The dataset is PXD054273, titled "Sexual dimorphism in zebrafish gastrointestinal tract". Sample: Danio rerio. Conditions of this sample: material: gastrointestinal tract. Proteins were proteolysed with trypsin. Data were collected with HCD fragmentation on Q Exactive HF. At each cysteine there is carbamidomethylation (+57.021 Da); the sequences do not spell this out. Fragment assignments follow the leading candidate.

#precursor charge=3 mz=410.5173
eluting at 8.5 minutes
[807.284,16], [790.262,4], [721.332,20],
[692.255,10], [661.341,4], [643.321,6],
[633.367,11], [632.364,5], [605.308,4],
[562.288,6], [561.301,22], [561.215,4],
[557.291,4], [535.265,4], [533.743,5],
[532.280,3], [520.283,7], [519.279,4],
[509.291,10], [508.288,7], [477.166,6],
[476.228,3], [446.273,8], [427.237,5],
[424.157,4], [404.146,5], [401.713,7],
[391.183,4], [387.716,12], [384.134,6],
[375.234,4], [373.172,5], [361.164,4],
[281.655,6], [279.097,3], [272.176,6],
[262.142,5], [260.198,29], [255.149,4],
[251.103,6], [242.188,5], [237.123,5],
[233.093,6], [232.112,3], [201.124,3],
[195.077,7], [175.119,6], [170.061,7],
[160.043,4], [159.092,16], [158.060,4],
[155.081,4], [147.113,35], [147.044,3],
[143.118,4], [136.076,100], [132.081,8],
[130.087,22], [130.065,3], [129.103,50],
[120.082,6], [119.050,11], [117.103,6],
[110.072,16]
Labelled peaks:
immonium H 110.072
y(1)-H2O 129.103
y(1)-NH3 130.087
immonium Y 136.076
y(1) 147.113
y(2)-H2O 242.188
a(2) 251.103
y(2) 260.198
b(2) 279.097
internal HMD 384.134
internal DGNH 424.157
y(8)++ 476.228
b(8)-NH3++ 477.166
y(9)++ 533.743
y(5) 643.321
Suggested sequence: YDGNHHMDIK
Probability correct: 0.99
Other candidates: none found
Precursor mass error: +0.5 ppm
Matched intensity: 47%
Source protein: Zonadhesin, like isoform X1 (zanl, A0AC58FX22)
Precursor neutral mass: 1228.530 Da
Order not shown by the fragments: G3-H5, H6-D8
Looks chimeric with: VCDASIR [z=2] - y(1) 175.119, y(3) 375.234, y(4) 446.273, y(5) 561.301, y(6) 721.332